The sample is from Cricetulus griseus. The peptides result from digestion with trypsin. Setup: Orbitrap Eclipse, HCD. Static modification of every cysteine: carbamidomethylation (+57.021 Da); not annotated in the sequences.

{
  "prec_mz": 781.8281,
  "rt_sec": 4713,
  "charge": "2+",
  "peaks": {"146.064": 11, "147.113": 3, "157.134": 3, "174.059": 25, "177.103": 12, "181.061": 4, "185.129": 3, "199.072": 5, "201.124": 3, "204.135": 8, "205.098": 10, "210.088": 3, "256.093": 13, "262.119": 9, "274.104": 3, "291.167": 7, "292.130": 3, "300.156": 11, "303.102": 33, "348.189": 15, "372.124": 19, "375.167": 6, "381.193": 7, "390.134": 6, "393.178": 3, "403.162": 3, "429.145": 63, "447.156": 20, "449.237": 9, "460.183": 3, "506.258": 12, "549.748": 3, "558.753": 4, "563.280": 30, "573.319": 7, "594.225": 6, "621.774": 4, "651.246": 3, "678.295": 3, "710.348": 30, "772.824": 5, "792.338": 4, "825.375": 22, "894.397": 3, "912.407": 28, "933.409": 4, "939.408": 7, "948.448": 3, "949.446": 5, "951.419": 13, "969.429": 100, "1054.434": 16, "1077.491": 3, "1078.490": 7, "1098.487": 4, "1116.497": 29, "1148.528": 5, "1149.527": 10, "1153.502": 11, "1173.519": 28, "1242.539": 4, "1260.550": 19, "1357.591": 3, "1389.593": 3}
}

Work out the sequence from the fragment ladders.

A precursor at m/z 781.8281 with charge 2+ means a neutral mass of 1561.642 Da.

The y ions, taken from the C-terminus, build up from water plus a proton (19.018):
y1 147.113: +128.095 = K
y2 204.135: +57.022 = G
y3 291.167: +87.032 = S
y4 348.189: +57.022 = G
y5 449.237: +101.048 = T
y6 506.258: +57.021 = G
y7 563.280: +57.022 = G
y8 710.348: +147.068 = F
y9 825.375: +115.027 = D
y10 912.407: +87.032 = S
y11 969.429: +57.022 = G
y12 1116.497: +147.068 = F
y13 1173.519: +57.022 = G
y14 1260.550: +87.031 = S
y15 1389.593: +129.043 = E
Going from the last y ion to the whole peptide (MH+): 173.06 = M with the terminal +42.01

b series, N-terminal end first, starting from the mass of a proton (1.007):
b1 174.059: +173.052 = M with the terminal +42.01
b2 303.102: +129.043 = E
b3 390.134: +87.032 = S
b4 447.156: +57.022 = G
b5 594.225: +147.069 = F
b6 651.246: +57.021 = G

Peptide match [Acetyl]-MESGFGSDFGGTGSGK; calc. mass 1561.635 Da.

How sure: near certain
Annotated peaks:
147.113: y1
204.135: y2
291.167: y3
348.189: y4
449.237: y5
506.258: y6
563.280: y7
710.348: y8
825.375: y9
912.407: y10
969.429: y11
1116.497: y12
558.753: y12++
1173.519: y13
1260.550: y14
1389.593: y15
174.059: b1
303.102: b2
390.134: b3
447.156: b4
594.225: b5
651.246: b6
894.397: y10-H2O
951.419: y11-H2O
1098.487: y12-H2O
549.748: y12-H2O++
1242.539: y14-H2O
621.774: y14-H2O++
372.124: b3-H2O
429.145: b4-H2O
146.064: a1
772.824: parent-H2O++
256.093: internal ESG-H2O
274.104: internal ESG
292.130: internal SGF
Likely co-fragmented peptide: GFGFVDFNSEEDAK (2+, m/z 781.35): b2 205.098, b3 262.119, y6 678.295, y7 792.338, y8 939.408, y9 1054.434, y10 1153.502, y12 1357.591